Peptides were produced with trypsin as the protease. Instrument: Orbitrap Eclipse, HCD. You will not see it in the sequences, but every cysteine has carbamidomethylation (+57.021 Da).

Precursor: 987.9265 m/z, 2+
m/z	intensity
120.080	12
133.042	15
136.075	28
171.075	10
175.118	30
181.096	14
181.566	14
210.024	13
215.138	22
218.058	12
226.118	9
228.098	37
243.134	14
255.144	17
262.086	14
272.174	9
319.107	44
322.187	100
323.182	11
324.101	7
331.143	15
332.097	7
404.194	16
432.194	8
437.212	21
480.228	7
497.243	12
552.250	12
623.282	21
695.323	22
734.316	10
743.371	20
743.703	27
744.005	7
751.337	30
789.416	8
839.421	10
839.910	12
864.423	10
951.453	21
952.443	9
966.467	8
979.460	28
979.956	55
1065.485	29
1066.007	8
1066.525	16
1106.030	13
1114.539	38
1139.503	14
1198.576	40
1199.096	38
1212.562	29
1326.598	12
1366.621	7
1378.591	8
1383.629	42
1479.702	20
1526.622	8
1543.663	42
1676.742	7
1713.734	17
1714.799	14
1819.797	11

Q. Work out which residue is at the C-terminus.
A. That is arginine (R).

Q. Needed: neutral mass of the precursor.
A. 1973.838 Da, the result of (m/z minus 1.00728) times 2.

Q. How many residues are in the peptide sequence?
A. Residues: 17.

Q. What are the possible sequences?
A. TCGLCGNFNSIQADDFR
Conf.: 99%

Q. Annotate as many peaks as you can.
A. 120.080 imm. F; 133.042 imm. C(cam); 175.118 y1; 218.058 internal CG; 262.086 b2; 319.107 b3; 322.187 y2; 331.143 internal CGL; 404.194 a4; 432.194 b4; 437.212 y3; 552.250 y4; 623.282 y5; 734.316 y6-NH3; 751.337 y6; 864.423 y7; 951.453 y8; 1065.485 y9; 1212.562 y10; 1326.598 y11; 1366.621 y12-NH3; 1383.629 y12; 1526.622 y13-NH3; 1543.663 y13

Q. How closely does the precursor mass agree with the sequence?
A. Calculation gives m/z 987.9253, hence an error of +1.2 ppm.

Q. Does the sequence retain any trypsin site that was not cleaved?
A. Missed cleavages: none.